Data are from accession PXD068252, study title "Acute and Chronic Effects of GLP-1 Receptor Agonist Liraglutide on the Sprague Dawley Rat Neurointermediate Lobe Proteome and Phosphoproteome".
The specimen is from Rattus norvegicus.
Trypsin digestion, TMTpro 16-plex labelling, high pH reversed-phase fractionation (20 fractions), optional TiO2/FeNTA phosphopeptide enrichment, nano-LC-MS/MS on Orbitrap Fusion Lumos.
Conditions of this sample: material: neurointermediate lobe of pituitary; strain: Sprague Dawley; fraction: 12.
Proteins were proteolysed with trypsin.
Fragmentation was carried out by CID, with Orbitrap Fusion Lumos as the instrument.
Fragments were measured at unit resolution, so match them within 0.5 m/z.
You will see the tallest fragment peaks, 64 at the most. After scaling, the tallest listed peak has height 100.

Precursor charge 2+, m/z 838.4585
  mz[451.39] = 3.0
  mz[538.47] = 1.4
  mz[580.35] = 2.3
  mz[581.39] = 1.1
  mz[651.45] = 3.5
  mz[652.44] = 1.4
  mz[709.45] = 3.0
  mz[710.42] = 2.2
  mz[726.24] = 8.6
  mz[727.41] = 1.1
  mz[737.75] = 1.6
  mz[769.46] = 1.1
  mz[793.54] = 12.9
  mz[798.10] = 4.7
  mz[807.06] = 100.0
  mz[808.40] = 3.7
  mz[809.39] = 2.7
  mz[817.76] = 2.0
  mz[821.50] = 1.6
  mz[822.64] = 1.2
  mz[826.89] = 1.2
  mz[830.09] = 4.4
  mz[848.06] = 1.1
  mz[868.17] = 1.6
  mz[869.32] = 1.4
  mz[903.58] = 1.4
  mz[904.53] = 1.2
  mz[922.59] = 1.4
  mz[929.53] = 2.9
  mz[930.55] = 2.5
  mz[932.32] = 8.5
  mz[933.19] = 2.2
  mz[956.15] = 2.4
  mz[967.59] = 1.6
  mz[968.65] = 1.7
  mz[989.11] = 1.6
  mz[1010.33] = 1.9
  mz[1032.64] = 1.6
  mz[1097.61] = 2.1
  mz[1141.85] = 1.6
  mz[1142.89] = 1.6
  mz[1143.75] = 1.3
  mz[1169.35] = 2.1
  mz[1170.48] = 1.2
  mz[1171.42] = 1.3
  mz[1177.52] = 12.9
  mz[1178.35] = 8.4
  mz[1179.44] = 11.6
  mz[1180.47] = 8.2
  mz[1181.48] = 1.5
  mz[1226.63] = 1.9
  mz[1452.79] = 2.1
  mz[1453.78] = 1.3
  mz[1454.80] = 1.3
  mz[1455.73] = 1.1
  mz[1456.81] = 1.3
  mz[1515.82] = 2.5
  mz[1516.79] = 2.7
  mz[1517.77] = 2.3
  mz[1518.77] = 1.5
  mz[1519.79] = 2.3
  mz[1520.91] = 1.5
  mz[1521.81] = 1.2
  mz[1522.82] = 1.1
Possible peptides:
* (+304.21)-SM(+15.99)SELVEEK(+304.21) (90%)
PTMs: a TMTpro tag on the N-terminus, oxidation on M2 and a TMTpro tag on K9
Molecular formula: C59[13C]14H124N12[15N]4O25S
Intensity explained: 5%
Bonds covered: 4 of 8
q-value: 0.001
Protein match: SPHK1 interactor, AKAP domain containing (Sphkap, A0A8I6AFF4)
Protein positions: 1570-1578
Organism: Rattus norvegicus
Precursor neutral mass: 1674.902 Da
Residues whose order the peaks leave open: S1-L5
What each peak is:
808.40,y4
451.39,y1
709.45,y3
580.35,y2
581.39,y2 M+1